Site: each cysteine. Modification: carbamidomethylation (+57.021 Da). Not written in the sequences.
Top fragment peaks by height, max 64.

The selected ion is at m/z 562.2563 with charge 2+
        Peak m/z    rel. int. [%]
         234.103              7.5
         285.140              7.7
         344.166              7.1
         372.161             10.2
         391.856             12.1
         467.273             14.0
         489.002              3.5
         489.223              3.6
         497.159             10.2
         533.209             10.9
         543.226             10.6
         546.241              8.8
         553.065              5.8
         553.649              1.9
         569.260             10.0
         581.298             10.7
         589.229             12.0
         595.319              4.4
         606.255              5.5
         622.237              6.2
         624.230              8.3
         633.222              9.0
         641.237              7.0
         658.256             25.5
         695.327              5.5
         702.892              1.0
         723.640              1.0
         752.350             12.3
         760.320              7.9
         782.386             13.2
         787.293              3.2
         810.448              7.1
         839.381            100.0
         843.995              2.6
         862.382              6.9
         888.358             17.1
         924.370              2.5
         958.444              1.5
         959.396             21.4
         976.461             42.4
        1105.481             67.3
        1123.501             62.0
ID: FHSGNDFTAK [0.99]
Precursor mass error: -10.1 ppm
Matched intensity: 59%
Bonds covered: 6 of 9
Measured neutral mass: 1122.498 Da
Assigned peaks: 285.140 (b2+) | 344.166 (a3+) | 372.161 (b3+) | 543.226 (b5+) | 581.298 (y5+) | 641.237 (b6-NH3+) | 658.256 (b6+) | 695.327 (y6+) | 752.350 (y7+) | 787.293 (b7-H2O+) | 839.381 (y8+) | 888.358 (b8-H2O+) | 958.444 (y9-H2O+) | 959.396 (b9-H2O+) | 976.461 (y9+) | 1123.501 (p+)

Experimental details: Proteins were digested with trypsin. Spectrometer: timsTOF Pro.